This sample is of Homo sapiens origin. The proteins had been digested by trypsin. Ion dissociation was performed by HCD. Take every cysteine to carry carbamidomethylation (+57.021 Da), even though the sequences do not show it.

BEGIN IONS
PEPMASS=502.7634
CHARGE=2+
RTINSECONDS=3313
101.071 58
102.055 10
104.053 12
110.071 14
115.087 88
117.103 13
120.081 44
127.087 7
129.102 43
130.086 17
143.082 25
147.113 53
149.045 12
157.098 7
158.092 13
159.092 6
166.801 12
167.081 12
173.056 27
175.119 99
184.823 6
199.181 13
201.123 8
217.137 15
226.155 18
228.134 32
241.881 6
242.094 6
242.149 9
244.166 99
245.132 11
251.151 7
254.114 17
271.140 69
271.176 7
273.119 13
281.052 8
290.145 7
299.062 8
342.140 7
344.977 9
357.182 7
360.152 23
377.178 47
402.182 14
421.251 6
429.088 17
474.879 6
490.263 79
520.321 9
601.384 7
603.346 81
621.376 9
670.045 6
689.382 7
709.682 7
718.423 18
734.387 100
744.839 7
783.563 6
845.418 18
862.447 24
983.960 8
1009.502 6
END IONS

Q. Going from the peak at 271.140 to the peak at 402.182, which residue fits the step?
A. A residue mass of 131.040, that of methionine (M), matches the observed gap of 131.042.

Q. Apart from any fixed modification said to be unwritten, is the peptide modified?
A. Yes, it carries carbamylation on the N-terminus.

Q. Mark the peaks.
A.
175.119 y1 +R
290.145 y2 +D
377.178 y3 +S
490.263 y4 +L
603.346 y5 +L
734.387 y6 +M
862.447 y7 +Q
143.082 b1 +[Carbamyl]-V
271.140 b2 +Q
402.182 b3 +M
158.092 y1-NH3
273.119 y2-NH3
360.152 y3-NH3
845.418 y7-NH3
254.114 b2-NH3
115.087 a1
201.123 internal-LS
217.137 internal-ML-CO
245.132 internal-ML
101.071 immonium Q
104.053 immonium M

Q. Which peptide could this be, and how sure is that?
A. [Carbamyl]-VQMLLSDR (confidence 99%)